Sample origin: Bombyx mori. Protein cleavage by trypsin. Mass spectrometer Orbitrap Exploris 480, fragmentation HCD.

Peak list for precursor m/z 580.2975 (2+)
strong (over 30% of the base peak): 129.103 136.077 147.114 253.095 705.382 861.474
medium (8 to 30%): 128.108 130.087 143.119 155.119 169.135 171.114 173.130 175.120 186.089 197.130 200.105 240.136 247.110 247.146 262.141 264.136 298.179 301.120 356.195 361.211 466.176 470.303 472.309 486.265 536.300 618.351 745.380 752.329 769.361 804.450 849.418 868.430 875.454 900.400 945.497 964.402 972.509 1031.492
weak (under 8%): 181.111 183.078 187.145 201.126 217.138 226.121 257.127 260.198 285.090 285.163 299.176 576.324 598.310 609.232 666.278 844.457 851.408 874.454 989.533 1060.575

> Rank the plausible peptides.
KYYEANMIK
Estimated confidence: firm

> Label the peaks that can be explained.
129.103 y1-H2O; 130.087 y1-NH3; 136.077 Y immonium; 147.114 y1; 260.198 y2; 576.324 y5; 752.329 b6-NH3; 769.361 b6; 851.408 y7-NH3; 868.430 y7; 900.400 b7; 1031.492 y8

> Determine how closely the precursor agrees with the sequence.
The m/z should be 580.2944 in theory, so the error is +5.3 ppm.

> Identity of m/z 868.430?
The identity of the m/z 868.430 peak is y7: the last 7 residues (YEANMIK), charge 1+.

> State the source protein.
Vitellogenin (VG, Q27309), residues 971 to 979; number of other genes with the same peptide: 1.